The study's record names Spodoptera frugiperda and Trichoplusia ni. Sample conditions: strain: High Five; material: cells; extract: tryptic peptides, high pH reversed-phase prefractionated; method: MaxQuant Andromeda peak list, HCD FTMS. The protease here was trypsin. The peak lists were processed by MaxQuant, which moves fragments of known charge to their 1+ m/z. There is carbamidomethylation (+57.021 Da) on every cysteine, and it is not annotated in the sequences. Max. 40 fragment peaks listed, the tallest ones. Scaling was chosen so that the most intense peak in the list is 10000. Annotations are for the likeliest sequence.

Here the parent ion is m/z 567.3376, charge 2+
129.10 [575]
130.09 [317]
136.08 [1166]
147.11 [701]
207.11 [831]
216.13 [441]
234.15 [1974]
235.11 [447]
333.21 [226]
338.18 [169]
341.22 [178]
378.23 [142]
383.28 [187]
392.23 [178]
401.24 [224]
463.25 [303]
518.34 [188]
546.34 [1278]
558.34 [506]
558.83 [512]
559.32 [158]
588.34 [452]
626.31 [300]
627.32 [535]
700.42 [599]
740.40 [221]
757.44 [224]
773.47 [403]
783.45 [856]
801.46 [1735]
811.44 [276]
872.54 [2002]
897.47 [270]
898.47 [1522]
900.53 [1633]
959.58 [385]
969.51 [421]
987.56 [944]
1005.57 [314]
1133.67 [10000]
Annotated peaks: 129.10 = y1-H2O; 130.09 = y1-NH3; 136.08 = imm(Y); 147.11 = y1; 216.13 = y2-H2O; 234.15 = y2; 333.21 = y3; 383.28 = b3; 392.23 = b7-H2O²⁺; 401.24 = b7²⁺; 518.34 = a4; 546.34 = b4; 558.34 = precursor-H2O²⁺; 588.34 = y6; 700.42 = b6; 783.45 = b7-H2O; 801.46 = b7; 872.54 = a8; 900.53 = b8; 987.56 = b9; 1133.67 = precursor
Possible peptides:
#1 RLLYPGTVSK | 99%
Modified residues: none
Error: +0.2 ppm
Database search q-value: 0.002